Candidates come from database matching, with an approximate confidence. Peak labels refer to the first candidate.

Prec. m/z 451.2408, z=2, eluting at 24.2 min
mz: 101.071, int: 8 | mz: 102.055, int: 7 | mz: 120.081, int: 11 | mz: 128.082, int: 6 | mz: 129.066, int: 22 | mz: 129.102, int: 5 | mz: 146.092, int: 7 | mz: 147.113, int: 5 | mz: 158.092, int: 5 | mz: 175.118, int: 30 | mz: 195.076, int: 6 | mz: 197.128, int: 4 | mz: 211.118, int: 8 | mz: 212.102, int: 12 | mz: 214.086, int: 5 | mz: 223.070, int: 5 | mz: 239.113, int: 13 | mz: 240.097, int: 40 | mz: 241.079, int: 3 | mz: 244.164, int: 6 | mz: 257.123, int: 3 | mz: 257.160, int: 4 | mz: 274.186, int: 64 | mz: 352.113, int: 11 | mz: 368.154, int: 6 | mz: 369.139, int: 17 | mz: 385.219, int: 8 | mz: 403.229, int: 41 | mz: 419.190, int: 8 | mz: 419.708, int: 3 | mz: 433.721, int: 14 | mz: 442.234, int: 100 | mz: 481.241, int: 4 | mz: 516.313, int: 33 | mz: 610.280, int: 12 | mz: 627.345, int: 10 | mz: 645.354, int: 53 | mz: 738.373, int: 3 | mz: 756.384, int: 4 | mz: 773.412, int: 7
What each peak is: {"y1+ +R": 175.118, "y2+ +V": 274.186, "y3+ +E": 403.229, "y4+ +L": 516.313, "y5+ +E": 645.354, "y6+ +Q": 773.412, "b2+ +QQ": 257.123, "y1-NH3+": 158.092, "y2-NH3+": 257.160, "y3-H2O+": 385.219, "y5-H2O+": 627.345, "y6-NH3+": 756.384, "b2-H2O+": 239.113, "b2-NH3+": 240.097, "b3-H2O+": 368.154, "b3-NH3+": 369.139, "b4-H2O+": 481.241, "b5-H2O+": 610.280, "a1+": 101.071, "prec-H2O++": 442.234, "E immonium": 102.055}
Match: QQELEVR, probability 99%
PTMs: none
Elemental formula: C37H64N12O14
Monoisotopic mass: 900.4665 Da
Intensity explained: 76%
Bonds covered: 6 of 6
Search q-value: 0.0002
Order taken from the database: none

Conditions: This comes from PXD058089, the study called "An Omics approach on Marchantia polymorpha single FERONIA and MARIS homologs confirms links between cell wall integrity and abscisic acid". The sample derives from Marchantia polymorpha. Conditions of this sample: run type: fraction series; material: thallus with rhizoids; pooled conditions: Tak-1, Tak-2, Mpfer-1, Mpmri-1; extract: strong cation exchange fractionation; fraction: SCX fraction 5. Digested with trypsin. Tandem mass spectra were obtained on Q Exactive Plus by means of HCD fragmentation.